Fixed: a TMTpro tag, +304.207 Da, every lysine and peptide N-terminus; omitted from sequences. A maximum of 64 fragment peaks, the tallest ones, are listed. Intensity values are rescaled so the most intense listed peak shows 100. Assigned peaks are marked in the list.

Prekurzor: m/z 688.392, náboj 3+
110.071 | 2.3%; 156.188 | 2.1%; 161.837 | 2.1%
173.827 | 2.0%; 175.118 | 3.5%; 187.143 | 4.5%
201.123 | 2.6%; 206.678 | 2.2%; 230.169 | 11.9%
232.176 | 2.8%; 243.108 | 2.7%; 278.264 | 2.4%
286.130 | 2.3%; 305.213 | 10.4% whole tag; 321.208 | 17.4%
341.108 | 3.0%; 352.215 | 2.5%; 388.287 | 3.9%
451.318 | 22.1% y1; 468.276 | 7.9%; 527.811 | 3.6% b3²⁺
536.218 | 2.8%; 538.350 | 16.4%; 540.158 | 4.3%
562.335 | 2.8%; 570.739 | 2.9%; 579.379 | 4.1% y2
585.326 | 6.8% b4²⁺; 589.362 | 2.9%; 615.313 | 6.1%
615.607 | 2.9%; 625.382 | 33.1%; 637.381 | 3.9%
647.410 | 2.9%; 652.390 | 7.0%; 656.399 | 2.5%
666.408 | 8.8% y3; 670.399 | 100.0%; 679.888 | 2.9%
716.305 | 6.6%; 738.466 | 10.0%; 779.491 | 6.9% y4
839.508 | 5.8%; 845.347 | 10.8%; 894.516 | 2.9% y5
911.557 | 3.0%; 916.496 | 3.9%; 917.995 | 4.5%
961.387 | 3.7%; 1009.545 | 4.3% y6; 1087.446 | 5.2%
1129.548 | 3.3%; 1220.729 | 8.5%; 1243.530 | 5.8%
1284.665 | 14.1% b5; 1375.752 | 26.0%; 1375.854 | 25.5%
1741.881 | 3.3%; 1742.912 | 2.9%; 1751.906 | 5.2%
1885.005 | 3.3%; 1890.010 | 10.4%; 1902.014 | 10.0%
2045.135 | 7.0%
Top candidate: W[+15.9949]KDDDISQK - 0.40; or another sequence or form - 0.60

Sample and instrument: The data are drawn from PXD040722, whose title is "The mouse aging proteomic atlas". Species of origin: Mus musculus. The sample: strain: C57BL/6J; genotype: wild type; mixed in run: ages 6, 15, 24 and 30 months. The peptides come from proteins digested with trypsin. Acquisition instrument: Orbitrap Fusion Lumos.